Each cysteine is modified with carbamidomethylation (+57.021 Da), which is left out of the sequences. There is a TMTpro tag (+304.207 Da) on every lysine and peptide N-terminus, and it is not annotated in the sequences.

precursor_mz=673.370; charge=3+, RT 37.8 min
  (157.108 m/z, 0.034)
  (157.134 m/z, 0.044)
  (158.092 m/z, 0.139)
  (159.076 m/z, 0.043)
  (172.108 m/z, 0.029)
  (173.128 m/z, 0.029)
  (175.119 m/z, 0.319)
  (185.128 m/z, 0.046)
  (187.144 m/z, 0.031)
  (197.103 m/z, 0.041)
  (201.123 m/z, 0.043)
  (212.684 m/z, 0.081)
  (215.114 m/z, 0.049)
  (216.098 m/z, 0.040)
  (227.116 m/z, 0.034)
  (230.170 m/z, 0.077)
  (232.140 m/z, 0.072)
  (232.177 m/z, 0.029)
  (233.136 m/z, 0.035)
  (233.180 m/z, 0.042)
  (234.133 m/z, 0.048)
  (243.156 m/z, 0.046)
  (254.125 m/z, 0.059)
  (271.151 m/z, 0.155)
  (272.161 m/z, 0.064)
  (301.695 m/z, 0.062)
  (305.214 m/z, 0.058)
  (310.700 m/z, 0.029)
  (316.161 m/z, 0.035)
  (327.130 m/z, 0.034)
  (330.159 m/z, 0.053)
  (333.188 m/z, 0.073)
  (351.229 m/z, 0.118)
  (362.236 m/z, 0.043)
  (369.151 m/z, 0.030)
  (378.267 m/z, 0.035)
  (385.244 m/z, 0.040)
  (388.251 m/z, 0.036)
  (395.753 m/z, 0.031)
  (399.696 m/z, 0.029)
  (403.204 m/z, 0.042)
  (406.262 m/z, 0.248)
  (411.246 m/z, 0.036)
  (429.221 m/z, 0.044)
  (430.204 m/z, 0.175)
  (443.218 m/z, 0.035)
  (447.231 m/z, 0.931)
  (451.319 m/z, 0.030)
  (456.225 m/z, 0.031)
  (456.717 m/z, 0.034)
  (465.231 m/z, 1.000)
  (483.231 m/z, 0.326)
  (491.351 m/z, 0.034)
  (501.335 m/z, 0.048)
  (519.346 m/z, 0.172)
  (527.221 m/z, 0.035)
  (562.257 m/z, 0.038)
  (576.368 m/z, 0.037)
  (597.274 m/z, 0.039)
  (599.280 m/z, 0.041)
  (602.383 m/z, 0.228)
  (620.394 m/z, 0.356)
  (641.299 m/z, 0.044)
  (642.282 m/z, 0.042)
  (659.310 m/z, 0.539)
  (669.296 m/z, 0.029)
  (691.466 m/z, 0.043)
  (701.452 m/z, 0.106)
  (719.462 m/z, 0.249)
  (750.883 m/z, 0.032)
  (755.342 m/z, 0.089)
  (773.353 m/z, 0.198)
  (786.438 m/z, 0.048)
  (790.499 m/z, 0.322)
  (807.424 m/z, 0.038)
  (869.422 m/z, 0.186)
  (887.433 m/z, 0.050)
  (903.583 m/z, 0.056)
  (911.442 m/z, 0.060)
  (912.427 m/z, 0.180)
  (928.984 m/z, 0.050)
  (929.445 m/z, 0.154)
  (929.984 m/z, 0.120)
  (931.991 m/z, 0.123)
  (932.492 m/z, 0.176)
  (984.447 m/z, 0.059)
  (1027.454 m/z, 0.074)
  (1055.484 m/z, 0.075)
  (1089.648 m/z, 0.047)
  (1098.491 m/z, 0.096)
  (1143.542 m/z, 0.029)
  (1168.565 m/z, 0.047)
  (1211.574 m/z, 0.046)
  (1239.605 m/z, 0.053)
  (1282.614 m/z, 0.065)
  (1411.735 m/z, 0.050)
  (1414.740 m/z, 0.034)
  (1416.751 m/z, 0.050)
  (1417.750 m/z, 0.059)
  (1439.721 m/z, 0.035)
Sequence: TITVALADGGRPDNTGR
Est. probability: 0.99
Could also be: none close
Mods: only the fixed ones; Elemental formula: C78[13C]7H145N25[15N]2O29; Theoretical neutral mass: 2017.0877 Da; Bonds covered: 13 of 16; Protein: Alanine--tRNA ligase, cytoplasmic (Aars1, P50475); Residues: 304-320; Species: Rattus norvegicus; Measured neutral mass: 2017.088 Da; Residues the ladder does not order: A7-D8, G9-R11
Annotation: y9^2 465.231 | y4 447.231 | y6 659.310 | b3 620.394 | internal RPDN 483.231 | b5 790.499 | y1 175.119 | b4 719.462 | b1 406.262 | b3-H2O 602.383 | y9-NH3 912.427 | y4-NH3 430.204 | b2 519.346 | internal GGR 271.151 | y1-NH3 158.092 | b4-H2O 701.452 | y11-NH3 1098.491 | y10-NH3 1027.454 | y3 333.188 | y2 232.140 | y13-NH3 1282.614 | internal TVA 272.161 | y9-H2O 911.442 | intact tag 305.214 | b6 903.583 | y6^2 330.159 | y2-NH3 215.114 | b2-H2O 501.335 | b13^2 786.438 | b8 1089.648 | internal AL 185.128 | y12-NH3 1211.574 | y4-H2O 429.221 | internal AL-CO 157.134 | y6-H2O 641.299 | internal TG 159.076 | a4 691.466 | internal TV 201.123 | y6-NH3 642.282 | internal ITVA 385.244 | internal NT 216.098 | y5 562.257 | y3-NH3 316.161 | a1 378.267 | a2 491.351 | y1-H2O 157.108 | internal PDN 327.130 | y9-NH3^2 456.717 | y9-H2O^2 456.225 | y7-NH3^2 399.696 | internal TV-CO 173.128

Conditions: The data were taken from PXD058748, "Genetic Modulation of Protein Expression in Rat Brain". The analysed material came from Rattus norvegicus. Conditions of this sample: material: whole brain. Proteins were proteolysed with trypsin. Mass spectrometer Orbitrap Fusion, fragmentation HCD.